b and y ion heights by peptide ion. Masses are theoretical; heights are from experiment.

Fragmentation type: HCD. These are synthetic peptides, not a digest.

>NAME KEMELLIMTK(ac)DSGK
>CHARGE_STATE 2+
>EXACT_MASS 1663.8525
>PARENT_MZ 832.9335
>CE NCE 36
147.113	55 = y(1)
204.134	28 = y(2)
258.145	26 = b(2)
291.166	72 = y(3)
389.185	19 = b(3)
406.193	60 = y(4)
518.228	50 = b(4)
576.299	57 = y(5)
631.312	40 = b(5)
677.346	79 = y(6)
744.396	33 = b(6)
808.387	100 = y(7)
857.480	14 = b(7)
921.471	59 = y(8)
1034.555	43 = y(9)
1147.639	22 = y(10)
1276.682	3 = y(11)
1407.722	16 = y(12)
1536.765	5 = y(13)

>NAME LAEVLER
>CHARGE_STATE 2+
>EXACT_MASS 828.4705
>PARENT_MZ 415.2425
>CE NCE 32
175.119	32 = y(1)
185.128	37 = b(2)
304.162	11 = y(2)
314.171	9 = b(3)
417.246	35 = y(3)
516.314	51 = y(4)
645.357	100 = y(5)
716.394	94 = y(6)

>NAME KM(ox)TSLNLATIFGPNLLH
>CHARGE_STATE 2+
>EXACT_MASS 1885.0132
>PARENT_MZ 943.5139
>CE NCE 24
156.077	100 = y(1)
650.362	67 = y(6)
797.430	67 = y(7)
1011.562	33 = y(9)

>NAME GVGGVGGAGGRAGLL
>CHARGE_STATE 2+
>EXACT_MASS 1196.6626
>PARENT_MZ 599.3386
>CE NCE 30
132.102	5 = y(1)
157.097	9 = b(2)
214.119	9 = b(3)
245.186	1 = y(2)
271.140	32 = b(4)
370.208	11 = b(5)
414.738	2 = y(10)++
427.230	2 = b(6)
464.272	3 = y(11)++
484.251	1 = b(7)
521.294	3 = y(13)++
533.791	2 = b(14)++
555.289	2 = b(8)
586.367	5 = y(6)
643.389	25 = y(7)
714.426	12 = y(8)
771.447	25 = y(9)
828.469	100 = y(10)
927.537	7 = y(11)
953.491	1 = b(13)
984.559	3 = y(12)
1041.580	12 = y(13)

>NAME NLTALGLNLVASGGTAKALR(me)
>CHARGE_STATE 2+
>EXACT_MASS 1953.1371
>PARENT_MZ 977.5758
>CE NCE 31
189.135	12 = y(1)
228.134	29 = b(2)
329.182	9 = b(3)
400.219	12 = b(4)
721.428	14 = y(15)++
730.457	9 = y(7)
777.970	34 = y(16)++
787.478	13 = y(8)
813.489	11 = y(17)++
864.012	22 = y(18)++
874.510	49 = y(9)
910.536	12 = b(9)
945.548	100 = y(10)
1044.616	69 = y(11)
1157.700	15 = y(12)
1271.743	69 = y(13)
1384.827	14 = y(14)
1441.849	85 = y(15)
1554.933	16 = y(16)

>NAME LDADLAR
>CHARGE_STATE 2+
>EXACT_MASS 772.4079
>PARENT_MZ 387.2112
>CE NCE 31
175.119	29 = y(1)
229.118	31 = b(2)
246.156	9 = y(2)
300.155	8 = b(3)
359.240	65 = y(3)
415.182	4 = b(4)
474.267	25 = y(4)
528.266	3 = b(5)
545.304	93 = y(5)
660.331	100 = y(6)

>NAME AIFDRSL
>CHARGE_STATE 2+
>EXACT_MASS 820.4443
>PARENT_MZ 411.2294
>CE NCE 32
185.128	7 = b(2)
219.134	2 = y(2)
319.169	1 = y(5)++
375.235	16 = y(3)
490.262	17 = y(4)
637.330	100 = y(5)
750.414	3 = y(6)

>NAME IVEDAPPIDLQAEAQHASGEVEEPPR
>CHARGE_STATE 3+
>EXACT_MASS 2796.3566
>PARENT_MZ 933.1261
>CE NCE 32
175.119	5 = y(1)
213.160	34 = b(2)
342.202	5 = b(3)
369.224	51 = y(3)
457.229	11 = b(4)
498.267	13 = y(4)
528.266	8 = b(5)
604.289	6 = y(11)++
627.310	5 = y(5)
703.837	1 = y(13)++
726.378	8 = y(6)
768.358	1 = y(14)++
803.876	4 = y(15)++
855.421	3 = y(7)
864.434	6 = b(16)++
867.906	3 = y(16)++
912.442	9 = y(8)
924.448	9 = y(17)++
981.961	10 = y(18)++
999.474	22 = y(9)
1038.503	3 = y(19)++
1063.567	6 = b(10)
1070.511	20 = y(10)
1087.030	25 = y(20)++
1135.556	100 = y(21)++
1171.075	11 = y(22)++
1207.570	16 = y(11)
1228.588	4 = y(23)++
1293.109	5 = y(24)++
1335.629	6 = y(12)
1406.666	9 = y(13)
1535.708	5 = y(14)
1606.746	8 = y(15)
1734.804	4 = y(16)
1847.888	3 = y(17)

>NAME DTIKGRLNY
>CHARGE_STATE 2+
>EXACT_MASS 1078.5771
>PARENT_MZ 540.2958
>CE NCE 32
182.081	6 = y(1)
217.082	24 = b(2)
296.124	4 = y(2)
336.195	2 = b(6)++
375.716	25 = y(6)++
392.737	4 = b(7)++
432.259	20 = y(7)++
449.759	13 = b(8)++
482.782	17 = y(8)++
565.309	2 = y(4)
622.331	92 = y(5)
671.383	2 = b(6)
750.426	100 = y(6)
784.468	2 = b(7)
863.510	24 = y(7)
898.510	2 = b(8)

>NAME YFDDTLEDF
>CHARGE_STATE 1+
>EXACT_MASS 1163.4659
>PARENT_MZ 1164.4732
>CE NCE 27
166.086	11 = y(1)
281.113	12 = y(2)
311.139	39 = b(2)
410.156	10 = y(3)
426.166	43 = b(3)
541.193	79 = b(4)
642.241	100 = b(5)
755.325	51 = b(6)
884.367	48 = b(7)
999.394	38 = b(8)

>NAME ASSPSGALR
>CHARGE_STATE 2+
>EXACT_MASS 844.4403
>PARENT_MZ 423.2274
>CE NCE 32
159.076	10 = b(2)
175.119	27 = y(1)
288.203	5 = y(2)
300.677	74 = y(6)++
344.193	5 = y(7)++
359.240	6 = y(3)
416.262	42 = y(4)
503.294	100 = y(5)
600.346	96 = y(6)
687.378	29 = y(7)
774.410	7 = y(8)

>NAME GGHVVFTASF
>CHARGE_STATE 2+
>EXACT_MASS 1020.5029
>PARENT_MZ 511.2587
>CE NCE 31
166.086	100 = y(1)
252.109	28 = b(3)
253.118	93 = y(2)
351.178	34 = b(4)
385.203	3 = b(8)++
450.246	38 = b(5)
597.314	22 = b(6)
698.362	18 = b(7)
769.399	20 = b(8)
770.408	6 = y(7)
856.431	10 = b(9)

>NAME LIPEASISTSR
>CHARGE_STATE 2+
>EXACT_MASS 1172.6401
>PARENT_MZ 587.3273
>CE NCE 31
175.119	2 = y(1)
227.175	6 = b(2)
363.199	2 = y(3)
450.231	14 = y(4)
474.243	100 = y(9)++
530.785	1 = y(10)++
563.315	8 = y(5)
650.347	20 = y(6)
721.384	56 = y(7)
850.427	28 = y(8)
947.479	57 = y(9)

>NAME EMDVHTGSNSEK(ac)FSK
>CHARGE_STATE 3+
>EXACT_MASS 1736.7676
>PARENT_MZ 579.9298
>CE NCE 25
147.113	34 = y(1)
234.145	19 = y(2)
381.213	23 = y(3)
384.200	29 = y(6)++
429.177	6 = b(8)++
441.222	26 = y(7)++
551.319	76 = y(4)
594.235	8 = b(11)++
632.302	25 = y(11)++
680.361	39 = y(5)
681.836	16 = y(12)++
739.350	100 = y(13)++
767.393	59 = y(6)
804.870	17 = y(14)++
881.436	7 = y(7)